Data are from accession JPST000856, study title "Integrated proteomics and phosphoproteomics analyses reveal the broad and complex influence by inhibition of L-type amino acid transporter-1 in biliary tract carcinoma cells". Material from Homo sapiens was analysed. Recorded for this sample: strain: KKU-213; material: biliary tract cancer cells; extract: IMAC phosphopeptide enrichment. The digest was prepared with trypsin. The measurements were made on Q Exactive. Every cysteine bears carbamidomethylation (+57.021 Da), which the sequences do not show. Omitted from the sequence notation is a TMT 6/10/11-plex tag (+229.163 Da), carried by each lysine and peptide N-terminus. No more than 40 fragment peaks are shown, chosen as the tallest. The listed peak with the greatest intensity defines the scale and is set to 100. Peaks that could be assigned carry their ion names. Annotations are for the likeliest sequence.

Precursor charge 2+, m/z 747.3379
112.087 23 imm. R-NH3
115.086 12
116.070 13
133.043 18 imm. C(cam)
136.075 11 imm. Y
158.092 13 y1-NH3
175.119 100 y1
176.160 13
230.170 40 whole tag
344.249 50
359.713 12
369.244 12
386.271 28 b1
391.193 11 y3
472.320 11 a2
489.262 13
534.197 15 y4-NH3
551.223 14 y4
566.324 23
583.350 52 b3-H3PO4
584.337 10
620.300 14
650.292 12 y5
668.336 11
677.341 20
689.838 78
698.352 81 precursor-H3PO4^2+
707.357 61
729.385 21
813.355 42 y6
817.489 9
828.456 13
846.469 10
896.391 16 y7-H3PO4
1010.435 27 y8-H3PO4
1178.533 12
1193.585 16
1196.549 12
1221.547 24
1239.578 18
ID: RNT(ph)YVCSER (high)
Modified residues: phosphorylation on T3; Precursor mass error: -5.6 ppm; Bonds covered: 6 of 8; Order not fixed by the main ion series: N2-T3, S7-E8